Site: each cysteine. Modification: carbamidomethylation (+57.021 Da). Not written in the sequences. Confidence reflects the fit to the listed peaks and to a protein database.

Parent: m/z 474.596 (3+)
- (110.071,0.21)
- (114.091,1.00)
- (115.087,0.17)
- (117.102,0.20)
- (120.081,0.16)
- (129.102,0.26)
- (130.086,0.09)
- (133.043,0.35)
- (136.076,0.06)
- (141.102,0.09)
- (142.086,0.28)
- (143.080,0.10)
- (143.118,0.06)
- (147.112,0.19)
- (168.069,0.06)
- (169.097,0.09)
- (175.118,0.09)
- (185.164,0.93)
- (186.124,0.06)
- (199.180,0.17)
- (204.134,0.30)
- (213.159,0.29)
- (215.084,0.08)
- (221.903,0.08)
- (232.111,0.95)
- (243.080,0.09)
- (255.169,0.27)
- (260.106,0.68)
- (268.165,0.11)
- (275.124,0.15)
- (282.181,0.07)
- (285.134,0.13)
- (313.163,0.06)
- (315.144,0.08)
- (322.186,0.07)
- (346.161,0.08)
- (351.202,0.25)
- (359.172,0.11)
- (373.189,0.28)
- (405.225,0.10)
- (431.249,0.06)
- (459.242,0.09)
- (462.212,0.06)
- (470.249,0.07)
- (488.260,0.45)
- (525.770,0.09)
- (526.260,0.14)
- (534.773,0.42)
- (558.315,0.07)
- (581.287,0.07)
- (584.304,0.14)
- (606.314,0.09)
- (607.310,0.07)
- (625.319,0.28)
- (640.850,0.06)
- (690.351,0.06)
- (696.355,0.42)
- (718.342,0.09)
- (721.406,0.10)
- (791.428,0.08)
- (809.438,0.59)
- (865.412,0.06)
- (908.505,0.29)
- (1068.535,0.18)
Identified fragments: y1 +K 147.112, y2 +G 204.134, y3 +F 351.202, y4 +H 488.260, y5 +H 625.319, y5++ 313.163, y6 +A 696.355, y7 +L 809.438, y7++ 405.225, y8 +V 908.505, y9 +C 1068.535, y9++ 534.773, y10++ +V 584.304, y11++ +L 640.850, b1 +(+42.01)-V 142.086, b2 +L 255.169, y1-H2O 129.102, y1-NH3 130.086, y2-H2O 186.124, y4-H2O 470.249, y9-NH3++ 526.260, a1 114.091, LV-CO internal 185.164, LV internal 213.159, VC-CO internal 232.111, VC internal 260.106, HH internal 275.124, HF internal 285.134, LAH internal 322.186, AHH internal 346.161, VCV internal 359.172, LVC internal 373.189, LAHH internal 459.242, Imm-H 110.071, Imm-F 120.081, Imm-C(cam) 133.043
Top candidate: (+42.01)-VLVCVLAHHFGK
ID confidence: 99%
Molecular formula: C66H104N18O15S | Calculated mass: 1420.7649 Da | Bonds covered: 11 of 11 | Source protein: Hemoglobin subunit beta (HBB, P68871) | Protein positions: 110-121 | Organism: Homo sapiens | Precursor neutral mass: 1420.766 Da | Residues the ladder does not order: none

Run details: The specimen is from Homo sapiens. Ions fragmented via HCD.